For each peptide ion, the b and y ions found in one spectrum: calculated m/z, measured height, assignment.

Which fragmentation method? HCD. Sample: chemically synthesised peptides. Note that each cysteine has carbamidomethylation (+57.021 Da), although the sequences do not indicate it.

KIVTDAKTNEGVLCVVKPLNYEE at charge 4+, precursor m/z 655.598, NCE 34
148.060 : 1000 [y1]
242.186 : 77 [b2]
277.103 : 57 [y2]
341.255 : 110 [b3]
440.166 : 16 [y3]
442.302 : 28 [b4]
550.801 : 29 [b10²⁺]
557.329 : 66 [b5]
579.312 : 44 [b11²⁺]
628.366 : 70 [b6]
628.846 : 139 [b12²⁺]
685.388 : 124 [b13²⁺]
689.394 : 21 [b19³⁺]
727.408 : 50 [b20³⁺]
756.461 : 20 [b7]
760.379 : 26 [y20³⁺]
765.403 : 95 [b14²⁺]
814.937 : 88 [b15²⁺]
864.472 : 91 [b16²⁺]
892.441 : 27 [y7]
991.509 : 20 [y8]
1090.609 : 28 [b20²⁺]
1100.595 : 26 [b10]
1256.684 : 27 [b12]

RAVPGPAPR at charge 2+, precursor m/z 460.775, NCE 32
175.119 : 319 [y1]
228.146 : 56 [b2]
272.172 : 159 [y2]
289.674 : 52 [b6²⁺]
297.672 : 145 [y6²⁺]
325.193 : 15 [b7²⁺]
327.214 : 194 [b3]
343.209 : 21 [y3]
347.206 : 36 [y7²⁺]
424.267 : 14 [b4]
440.262 : 142 [y4]
481.288 : 529 [b5]
497.283 : 87 [y5]
594.336 : 1000 [y6]
649.378 : 873 [b7]
693.404 : 261 [y7]
746.431 : 111 [b8]
764.441 : 573 [y8]

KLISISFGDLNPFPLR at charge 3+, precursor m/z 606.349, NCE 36
175.119 : 124 [y1]
193.132 : 11 [y3²⁺]
242.186 : 19 [b2]
266.666 : 5 [y4²⁺]
288.203 : 14 [y2]
315.192 : 133 [y5²⁺]
355.270 : 96 [b3]
372.214 : 4 [y6²⁺]
385.256 : 451 [y3]
442.302 : 56 [b4]
532.324 : 142 [y4]
555.386 : 120 [b5]
629.377 : 1000 [y5]
642.419 : 73 [b6]
743.420 : 182 [y6]
789.487 : 36 [b7]
846.508 : 24 [b8]
856.504 : 26 [y7]
961.535 : 288 [b9]
971.531 : 5 [y8]
1028.552 : 18 [y9]
1074.619 : 43 [b10]
1188.662 : 20 [b11]

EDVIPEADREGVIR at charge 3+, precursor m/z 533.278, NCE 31
175.119 : 38 [y1]
245.077 : 79 [b2]
344.145 : 64 [b3]
365.222 : 39 [y6²⁺]
422.735 : 5 [y7²⁺]
444.293 : 10 [y4]
458.254 : 53 [y8²⁺]
522.775 : 31 [y9²⁺]
554.282 : 4 [b5]
571.302 : 1000 [y10²⁺]
573.336 : 5 [y5]
627.844 : 121 [y11²⁺]
677.378 : 85 [y12²⁺]
734.891 : 25 [y13²⁺]

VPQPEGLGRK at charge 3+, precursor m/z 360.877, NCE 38
147.113 : 76 [y1]
180.621 : 24 [y3²⁺]
197.128 : 81 [b2]
237.163 : 69 [y4²⁺]
265.674 : 75 [y5²⁺]
303.214 : 43 [y2]
325.187 : 68 [b3]
360.235 : 1000 [y3]
378.722 : 233 [y7²⁺]
422.240 : 18 [b4]
473.319 : 191 [y4]
530.341 : 994 [y5]
659.383 : 677 [y6]
721.388 : 35 [b7]
756.436 : 875 [y7]
884.495 : 18 [y8]

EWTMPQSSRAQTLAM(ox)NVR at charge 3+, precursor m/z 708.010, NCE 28
175.119 : 14 [y1]
316.129 : 37 [b2]
417.177 : 84 [b3]
588.319 : 12 [y10²⁺]
606.303 : 8 [y5]
631.835 : 18 [y11²⁺]
675.351 : 75 [y12²⁺]
739.381 : 42 [y13²⁺]
787.907 : 1000 [y14²⁺]
820.435 : 12 [y7]
853.427 : 116 [y15²⁺]
903.951 : 257 [y16²⁺]

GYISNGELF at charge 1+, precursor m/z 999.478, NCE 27
221.092 : 374 [b2]
279.170 : 452 [y2]
334.176 : 769 [b3]
421.208 : 370 [b4]
579.277 : 234 [y5]
592.273 : 274 [b6]
666.309 : 637 [y6]
721.315 : 1000 [b7]
779.393 : 211 [y7]
834.399 : 793 [b8]

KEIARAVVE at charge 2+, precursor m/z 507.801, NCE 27
148.060 : 609 [y1]
247.129 : 335 [y2]
258.145 : 88 [b2]
299.687 : 16 [b5²⁺]
335.206 : 17 [b6²⁺]
346.197 : 16 [y3]
371.229 : 82 [b3]
384.740 : 446 [b7²⁺]
434.274 : 844 [b8²⁺]
442.266 : 19 [b4]
573.336 : 70 [y5]
598.367 : 33 [b5]
644.373 : 305 [y6]
669.404 : 21 [b6]
757.457 : 817 [y7]
768.473 : 306 [b7]
867.541 : 180 [b8]
886.499 : 1000 [y8]

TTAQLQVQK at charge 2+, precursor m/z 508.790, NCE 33
147.113 : 156 [y1]
203.103 : 438 [b2]
274.140 : 18 [b3]
275.171 : 187 [y2]
372.224 : 36 [y6²⁺]
374.240 : 280 [y3]
402.198 : 59 [b4]
407.743 : 19 [y7²⁺]
502.298 : 253 [y4]
515.282 : 36 [b5]
615.382 : 559 [y5]
743.441 : 349 [y6]
814.478 : 1000 [y7]
915.526 : 100 [y8]

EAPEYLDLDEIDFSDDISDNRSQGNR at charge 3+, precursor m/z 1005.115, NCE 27
175.119 : 49 [y1]
201.087 : 50 [b2]
298.140 : 36 [b3]
346.183 : 15 [y3]
416.213 : 95 [y7²⁺]
427.182 : 30 [b4]
517.242 : 32 [y9²⁺]
561.274 : 19 [y5]
573.784 : 143 [y10²⁺]
590.246 : 58 [b5]
631.298 : 99 [y11²⁺]
688.811 : 17 [y12²⁺]
703.330 : 32 [b6]
732.327 : 48 [y13²⁺]
805.861 : 341 [y14²⁺]
818.357 : 16 [b7]
831.418 : 106 [y7]
863.375 : 298 [y15²⁺]
919.917 : 124 [y16²⁺]
984.438 : 294 [y17²⁺]
1041.952 : 546 [y18²⁺]
1098.494 : 434 [y19²⁺]
1146.561 : 76 [y10]
1156.007 : 1000 [y20²⁺]
1212.549 : 584 [y21²⁺]
1261.588 : 39 [y11]
1294.081 : 455 [y22²⁺]
1358.602 : 114 [y23²⁺]
1407.128 : 141 [y24²⁺]
1637.722 : 17 [b14]

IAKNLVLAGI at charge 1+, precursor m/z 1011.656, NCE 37
185.128 : 154 [b2]
313.223 : 214 [b3]
427.266 : 1000 [b4]
540.350 : 551 [b5]
639.419 : 261 [b6]

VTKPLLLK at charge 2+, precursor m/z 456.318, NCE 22
147.113 : 244 [y1]
201.123 : 398 [b2]
260.197 : 90 [y2]
326.723 : 14 [b6²⁺]
329.218 : 51 [b3]
356.260 : 493 [y6²⁺]
373.281 : 26 [y3]
383.265 : 13 [b7²⁺]
406.784 : 758 [y7²⁺]
486.365 : 18 [y4]
539.355 : 12 [b5]
583.418 : 1000 [y5]
652.439 : 103 [b6]
711.513 : 693 [y6]
765.523 : 161 [b7]
812.560 : 327 [y7]

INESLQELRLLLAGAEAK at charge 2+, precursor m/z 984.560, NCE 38
147.113 : 622 [y1]
218.150 : 1000 [y2]
228.134 : 564 [b2]
347.193 : 175 [y3]
357.177 : 204 [b3]
418.230 : 141 [y4]
444.209 : 129 [b4]
475.251 : 402 [y5]
542.293 : 147 [b9²⁺]
546.288 : 305 [y6]
557.293 : 65 [b5]
598.835 : 97 [b10²⁺]
655.377 : 56 [b11²⁺]
659.372 : 200 [y7]
772.456 : 71 [y8]
806.475 : 65 [y15²⁺]
814.394 : 56 [b7]
928.018 : 47 [y17²⁺]
1041.641 : 138 [y10]
1083.579 : 252 [b9]
1154.726 : 170 [y11]
1196.663 : 231 [b10]
1283.768 : 224 [y12]
1309.747 : 288 [b11]
1411.827 : 192 [y13]
1422.832 : 171 [b12]
1493.869 : 122 [b13]
1524.911 : 130 [y14]
1550.890 : 110 [b14]
1611.943 : 130 [y15]
1621.927 : 90 [b15]
1740.985 : 74 [y16]
1750.970 : 241 [b16]